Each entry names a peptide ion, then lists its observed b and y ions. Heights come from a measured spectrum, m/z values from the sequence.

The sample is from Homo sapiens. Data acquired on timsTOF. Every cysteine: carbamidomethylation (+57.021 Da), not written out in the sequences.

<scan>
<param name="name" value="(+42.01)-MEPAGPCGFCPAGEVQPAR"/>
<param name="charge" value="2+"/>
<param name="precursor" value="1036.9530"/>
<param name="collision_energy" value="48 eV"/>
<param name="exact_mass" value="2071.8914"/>
<x>400.15 471.19 471.27 570.34 699.38 842.32 924.49 1084.52 1288.61 1448.64</x>
<h>5058 8236 7060 8471 7529 9999 8822 9057 6000 3059</h>
<ann>"b(3)" "b(4)" "y(4)" "y(5)" "y(6)" "b(8)" "y(9)" "y(10)" "y(12)" "y(13)"</ann>
</scan>

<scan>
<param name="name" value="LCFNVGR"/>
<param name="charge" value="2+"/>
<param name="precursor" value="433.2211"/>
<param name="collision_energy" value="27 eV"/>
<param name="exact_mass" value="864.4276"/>
<x>274.12 331.21 445.25 535.23 592.32 752.35</x>
<h>4008 2688 1278 2556 9999 2291</h>
<ann>"b(2)" "y(3)" "y(4)" "b(4)" "y(5)" "y(6)"</ann>
</scan>

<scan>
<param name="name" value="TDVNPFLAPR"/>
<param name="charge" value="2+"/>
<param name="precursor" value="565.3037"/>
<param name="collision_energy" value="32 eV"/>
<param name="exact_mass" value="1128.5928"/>
<x>272.17 343.21 456.29 603.36 700.41 814.46 913.53 1028.55</x>
<h>5410 7646 9999 9413 7177 8940 5410 7060</h>
<ann>"y(2)" "y(3)" "y(4)" "y(5)" "y(6)" "y(7)" "y(8)" "y(9)"</ann>
</scan>

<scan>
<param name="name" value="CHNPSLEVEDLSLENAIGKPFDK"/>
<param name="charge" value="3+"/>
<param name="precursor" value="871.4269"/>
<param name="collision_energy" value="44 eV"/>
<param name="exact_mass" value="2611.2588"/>
<x>262.14 298.10 412.14 419.68 469.21 506.26 591.25 596.22 634.36 691.38 709.31 716.40 804.46 838.35 869.39 904.91 937.42 1052.54 1066.46 1101.07 1118.58 1158.09 1181.49 1294.57 1381.61</x>
<h>4152 7460 9999 3845 7997 6616 7074 1384 7846 5078 3923 3000 4077 3923 8847 5000 1615 1846 5229 6694 6767 4306 1769 1846 2614</h>
<ann>"y(2)" "b(2)" "b(3)" "b(7)^2+" "b(8)^2+" "y(4)" "b(10)^2+" "b(5)" "y(5)" "y(6)" "b(6)" "y(13)^2+" "y(7)" "b(7)" "b(15)^2+" "b(16)^2+" "b(8)" "y(19)^2+" "b(9)" "y(20)^2+" "y(10)" "y(21)^2+" "b(10)" "b(11)" "b(12)"</ann>
</scan>

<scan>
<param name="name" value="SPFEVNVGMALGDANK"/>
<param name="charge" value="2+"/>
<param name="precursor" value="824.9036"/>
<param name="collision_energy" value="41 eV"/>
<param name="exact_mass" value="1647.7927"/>
<x>332.16 447.22 461.20 504.24 560.27 617.33 674.31 688.36 773.38 819.40 830.40 876.42 975.49 1089.54 1188.60 1202.59 1317.65</x>
<h>4055 8739 5405 5766 6035 9999 5224 3423 4956 4956 3874 3064 5224 1892 2702 1802 1892</h>
<ann>"b(3)" "y(4)" "b(4)" "y(5)" "b(5)" "y(6)" "b(6)" "y(7)" "b(7)" "y(8)" "b(8)" "y(9)" "y(10)" "y(11)" "y(12)" "b(12)" "y(13)"</ann>
</scan>

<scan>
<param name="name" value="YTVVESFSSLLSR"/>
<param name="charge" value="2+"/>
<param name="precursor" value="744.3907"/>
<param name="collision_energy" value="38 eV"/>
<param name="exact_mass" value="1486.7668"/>
<x>262.15 364.19 575.35 662.38 809.45 896.48 1025.53 1124.59 1223.66</x>
<h>4870 2307 4101 6069 9057 9999 4956 4272 1880</h>
<ann>"y(2)" "b(3)" "y(5)" "y(6)" "y(7)" "y(8)" "y(9)" "y(10)" "y(11)"</ann>
</scan>

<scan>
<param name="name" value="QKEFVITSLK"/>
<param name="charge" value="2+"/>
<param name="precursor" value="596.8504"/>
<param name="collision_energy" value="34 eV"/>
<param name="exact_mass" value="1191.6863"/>
<x>260.20 347.23 448.28 561.36 660.43 807.50 933.50 936.54</x>
<h>8393 3840 6518 5624 7411 7143 7055 9999</h>
<ann>"y(2)" "y(3)" "y(4)" "y(5)" "y(6)" "y(7)" "b(8)" "y(8)"</ann>
</scan>